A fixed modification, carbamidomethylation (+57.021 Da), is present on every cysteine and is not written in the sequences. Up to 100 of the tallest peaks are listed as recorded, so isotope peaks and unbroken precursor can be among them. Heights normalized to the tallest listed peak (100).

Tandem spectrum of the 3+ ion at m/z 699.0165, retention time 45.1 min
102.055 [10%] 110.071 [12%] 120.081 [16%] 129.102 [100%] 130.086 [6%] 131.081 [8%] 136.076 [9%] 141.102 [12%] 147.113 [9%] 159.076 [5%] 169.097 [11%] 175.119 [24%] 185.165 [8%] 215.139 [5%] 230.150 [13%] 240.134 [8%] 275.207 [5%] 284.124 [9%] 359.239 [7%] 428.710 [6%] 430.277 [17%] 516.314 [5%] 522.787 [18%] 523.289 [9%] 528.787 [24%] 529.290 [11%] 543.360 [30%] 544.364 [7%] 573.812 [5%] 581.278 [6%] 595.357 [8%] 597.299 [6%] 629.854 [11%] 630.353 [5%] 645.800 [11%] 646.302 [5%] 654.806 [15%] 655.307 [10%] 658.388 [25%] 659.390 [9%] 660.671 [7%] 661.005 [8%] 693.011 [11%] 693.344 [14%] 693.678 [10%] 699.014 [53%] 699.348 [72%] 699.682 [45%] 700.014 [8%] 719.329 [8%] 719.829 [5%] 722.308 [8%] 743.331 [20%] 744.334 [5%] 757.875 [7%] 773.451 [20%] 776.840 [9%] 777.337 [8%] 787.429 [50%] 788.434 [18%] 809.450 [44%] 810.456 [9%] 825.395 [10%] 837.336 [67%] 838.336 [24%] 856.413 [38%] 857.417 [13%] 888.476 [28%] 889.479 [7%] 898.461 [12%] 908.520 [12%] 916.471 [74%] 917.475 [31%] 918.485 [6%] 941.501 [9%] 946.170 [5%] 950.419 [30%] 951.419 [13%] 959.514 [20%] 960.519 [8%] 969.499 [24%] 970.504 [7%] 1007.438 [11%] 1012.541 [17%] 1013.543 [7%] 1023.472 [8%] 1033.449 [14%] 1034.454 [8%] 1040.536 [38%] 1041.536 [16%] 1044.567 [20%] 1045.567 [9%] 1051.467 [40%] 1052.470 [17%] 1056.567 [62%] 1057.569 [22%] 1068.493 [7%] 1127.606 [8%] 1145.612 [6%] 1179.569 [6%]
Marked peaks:
916.471 → y8
699.348 → parent 3+ 13C
837.336 → b7
699.014 → parent 3+
787.429 → y7
699.682 → parent 3+ 13C2
1051.467 → b9
917.475 → y8 13C
543.360 → y5
950.419 → b8
658.388 → y6
838.336 → b7 13C
175.119 → y1
1044.567 → y9
522.787 → y9 2+
788.434 → y7 13C
430.277 → y4
1052.470 → b9 13C
120.081 → imm(F)
654.806 → b11 2+
693.344 → parent-H2O 3+ 13C
1033.449 → b9-H2O
951.419 → b8 13C
230.150 → int. TK
898.461 → y8-H2O
693.011 → parent-H2O 3+
629.854 → y11 2+
645.800 → b11-H2O 2+
693.678 → parent-H2O 3+ 13C2
655.307 → b11 2+ 13C
102.055 → imm(E)
1045.567 → y9 13C
776.840 → b13 2+
523.289 → y9 2+ 13C
659.390 → y6 13C
1127.606 → y10-H2O
700.014 → parent 3+ 13C3
661.005 → y17 3+ 13C
722.308 → b6
777.337 → b13 2+ 13C
1023.472 → a9
719.329 → b12 2+
1034.454 → b9-H2O 13C
544.364 → y5 13C
359.239 → y3
660.671 → y17 3+
1179.569 → b10
1145.612 → y10
918.485 → y8 13C2
581.278 → b10-H2O 2+
215.139 → int. LT
630.353 → y11 2+ 13C
646.302 → b11-H2O 2+ 13C
719.829 → b12 2+ 13C
Sequence: DSSREFDLTKEEDLAALR, 99%
Mods: none | Calculated mass: 2094.0229 Da | Intensity explained: 57% | Cleavages seen: 12 of 17 | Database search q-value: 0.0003 | Source protein: Dynamin-like GTPase OPA1, mitochondrial (OPA1, O60313) | Residues: 343-360 | Measured neutral mass: 2094.028 Da | Order not fixed by the main ion series: S2-F6, A16-L17

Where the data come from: The sample was sourced from Homo sapiens. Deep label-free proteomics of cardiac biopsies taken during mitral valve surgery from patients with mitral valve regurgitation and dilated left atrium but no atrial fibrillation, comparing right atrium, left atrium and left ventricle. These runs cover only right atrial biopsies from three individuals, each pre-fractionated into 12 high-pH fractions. The digestion used trypsin. Tandem mass spectra were obtained on Q Exactive by means of HCD fragmentation.